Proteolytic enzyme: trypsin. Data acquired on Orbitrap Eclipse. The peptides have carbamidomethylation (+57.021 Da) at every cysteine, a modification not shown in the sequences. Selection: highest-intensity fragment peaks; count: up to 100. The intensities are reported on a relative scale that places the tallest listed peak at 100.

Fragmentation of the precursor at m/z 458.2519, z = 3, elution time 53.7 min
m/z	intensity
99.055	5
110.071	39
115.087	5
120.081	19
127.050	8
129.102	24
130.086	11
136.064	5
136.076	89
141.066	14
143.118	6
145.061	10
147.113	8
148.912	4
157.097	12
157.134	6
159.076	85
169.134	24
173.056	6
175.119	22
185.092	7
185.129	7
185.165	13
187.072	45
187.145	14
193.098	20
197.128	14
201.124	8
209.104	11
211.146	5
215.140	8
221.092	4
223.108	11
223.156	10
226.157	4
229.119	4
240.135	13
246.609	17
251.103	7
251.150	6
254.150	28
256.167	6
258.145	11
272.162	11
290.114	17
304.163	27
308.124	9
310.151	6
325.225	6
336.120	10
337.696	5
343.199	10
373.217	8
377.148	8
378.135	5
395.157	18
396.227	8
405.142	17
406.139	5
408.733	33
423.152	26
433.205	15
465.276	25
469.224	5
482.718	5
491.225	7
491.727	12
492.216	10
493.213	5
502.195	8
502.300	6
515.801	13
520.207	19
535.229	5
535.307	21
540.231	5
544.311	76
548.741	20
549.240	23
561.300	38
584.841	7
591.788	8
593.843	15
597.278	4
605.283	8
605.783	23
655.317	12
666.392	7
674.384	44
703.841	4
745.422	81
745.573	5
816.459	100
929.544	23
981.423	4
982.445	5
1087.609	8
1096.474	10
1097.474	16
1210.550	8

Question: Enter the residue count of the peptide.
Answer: Peptide length = 13 residues.

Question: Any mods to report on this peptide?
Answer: No, none to report.

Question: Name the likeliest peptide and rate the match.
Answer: {"DAVGTLAALKEER": 0.99}

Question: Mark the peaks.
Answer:
| m/z | ion |
|---|---|
| 816.459 | y(7) |
| 159.076 | a(2) |
| 745.422 | y(6) |
| 544.311 | y(10)(2+) |
| 187.072 | b(2) |
| 674.384 | y(5) |
| 561.300 | y(4) |
| 408.733 | y(7)(2+) |
| 254.150 | int(GTL-H2O) |
| 304.163 | y(2) |
| 465.276 | y(8)(2+) |
| 129.102 | int(VG-CO) |
| 929.544 | y(8) |
| 175.119 | y(1) |
| 593.843 | y(11)(2+) |
| 433.205 | y(3) |
| 197.128 | int(TL-H2O) |
| 187.145 | int(TL-CO) |
| 515.801 | y(9)(2+) |
| 157.097 | int(VG) |
| 258.145 | a(3) |
| 272.162 | int(GTL) |
| 343.199 | int(GTLA) |
| 373.217 | y(6)(2+) |
| 1087.609 | y(10) |
| 215.140 | int(TL) |
| 185.129 | int(LA) |
| 584.841 | y(11)-H2O(2+) |
| 157.134 | int(LA-CO) |
| 256.167 | int(LAA) |
| 337.696 | y(5)(2+) |